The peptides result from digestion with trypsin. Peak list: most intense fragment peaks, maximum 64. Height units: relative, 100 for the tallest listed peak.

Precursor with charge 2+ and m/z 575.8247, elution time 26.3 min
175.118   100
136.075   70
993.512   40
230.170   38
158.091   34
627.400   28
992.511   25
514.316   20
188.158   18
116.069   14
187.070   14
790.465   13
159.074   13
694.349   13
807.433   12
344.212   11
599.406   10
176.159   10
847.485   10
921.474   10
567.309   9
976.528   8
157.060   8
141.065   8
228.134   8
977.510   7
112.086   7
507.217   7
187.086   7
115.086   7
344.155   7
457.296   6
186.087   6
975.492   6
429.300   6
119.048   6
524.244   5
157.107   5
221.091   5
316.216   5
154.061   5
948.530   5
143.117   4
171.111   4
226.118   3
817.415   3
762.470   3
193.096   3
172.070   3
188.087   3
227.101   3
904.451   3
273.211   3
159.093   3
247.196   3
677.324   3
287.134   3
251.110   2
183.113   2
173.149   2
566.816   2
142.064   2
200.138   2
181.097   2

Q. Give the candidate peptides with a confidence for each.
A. [TMT6plex]-NLGLYGER
Reliability: near certain

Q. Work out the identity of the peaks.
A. immonium R-NH3 = 112.086, immonium Y = 136.075, int LG-CO = 143.117, y1-H2O = 157.107, y1-NH3 = 158.091, y1-NH3 iso1 = 159.093, int LG = 171.111, y1 = 175.118, int GE = 187.070, int YG-CO = 193.096, int YG = 221.091, cleaved tag = 230.170, y2-NH3 = 287.134, a1 = 316.216, y3-NH3 = 344.155, b1 = 344.212, a2 = 429.300, b2 = 457.296, y4-NH3 = 507.217, b3 = 514.316, y4 = 524.244, precursor-H2O++ = 566.816, precursor-NH3++ = 567.309, a4 = 599.406, b4 = 627.400, y6-NH3 = 677.324, y6 = 694.349, a5 = 762.470, b5 = 790.465, y7 = 807.433, b6 = 847.485, a7 = 948.530, b7 = 976.528

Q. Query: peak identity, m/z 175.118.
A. Ion: y1. m/z: 175.118. Corresponds to the last residue (R), charge 1+.

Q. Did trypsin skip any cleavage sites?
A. No site was missed.

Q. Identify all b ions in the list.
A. b1, b2, b3, b4, b5, b6 and b7.